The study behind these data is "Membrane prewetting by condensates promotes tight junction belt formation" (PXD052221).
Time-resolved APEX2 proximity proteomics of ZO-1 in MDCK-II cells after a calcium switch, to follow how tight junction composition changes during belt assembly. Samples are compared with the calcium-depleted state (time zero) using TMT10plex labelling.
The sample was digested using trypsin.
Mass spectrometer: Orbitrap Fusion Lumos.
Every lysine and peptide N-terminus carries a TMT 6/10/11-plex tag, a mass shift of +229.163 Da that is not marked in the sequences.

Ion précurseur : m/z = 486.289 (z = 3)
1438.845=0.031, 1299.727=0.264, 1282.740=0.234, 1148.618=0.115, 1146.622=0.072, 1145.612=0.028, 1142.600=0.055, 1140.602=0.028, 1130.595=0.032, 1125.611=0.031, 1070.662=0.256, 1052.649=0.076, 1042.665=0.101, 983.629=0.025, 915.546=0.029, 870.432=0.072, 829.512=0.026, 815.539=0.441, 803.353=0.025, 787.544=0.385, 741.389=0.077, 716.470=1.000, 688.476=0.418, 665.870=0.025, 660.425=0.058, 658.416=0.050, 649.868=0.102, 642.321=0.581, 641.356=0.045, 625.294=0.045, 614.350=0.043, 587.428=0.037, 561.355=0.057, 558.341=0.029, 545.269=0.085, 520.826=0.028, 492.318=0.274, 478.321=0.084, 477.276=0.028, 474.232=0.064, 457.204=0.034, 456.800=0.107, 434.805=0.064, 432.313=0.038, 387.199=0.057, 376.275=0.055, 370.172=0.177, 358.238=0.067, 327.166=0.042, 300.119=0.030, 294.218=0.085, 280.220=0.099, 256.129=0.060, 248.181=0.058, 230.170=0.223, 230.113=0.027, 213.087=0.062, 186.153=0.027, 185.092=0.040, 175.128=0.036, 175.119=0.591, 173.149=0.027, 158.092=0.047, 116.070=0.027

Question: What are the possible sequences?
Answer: KEVPASPDR (prob. 0.99)

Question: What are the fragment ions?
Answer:
158.092,y1-NH3
175.119,y1
185.092,SP internal
213.087,PD internal
230.170,cleaved tag
256.129,PAS internal
294.218,b1^2
300.119,SPD internal
370.172,y3-NH3
387.199,y3
456.800,b4^2
457.204,y4-NH3
474.232,y4
492.318,b5^2
545.269,y5
587.428,b1
625.294,y6-NH3
642.321,y6
688.476,a2
716.470,b2
741.389,y7
787.544,a3
815.539,b3
870.432,y8
983.629,b5
1042.665,a6
1052.649,b6-H2O
1070.662,b6
1282.740,b8

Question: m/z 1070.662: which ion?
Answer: m/z 1070.662 is assigned as b6, that is, the first 6 residues (KEVPAS), charge 1+.

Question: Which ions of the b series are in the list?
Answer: b1, b2, b3, b4, b5, b6 and b8.

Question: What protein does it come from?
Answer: Tankyrase 1 binding protein 1 (TNKS1BP1, A0A8P0NAH8), residues 173 to 181; the same sequence is also encoded elsewhere (other genes: 2).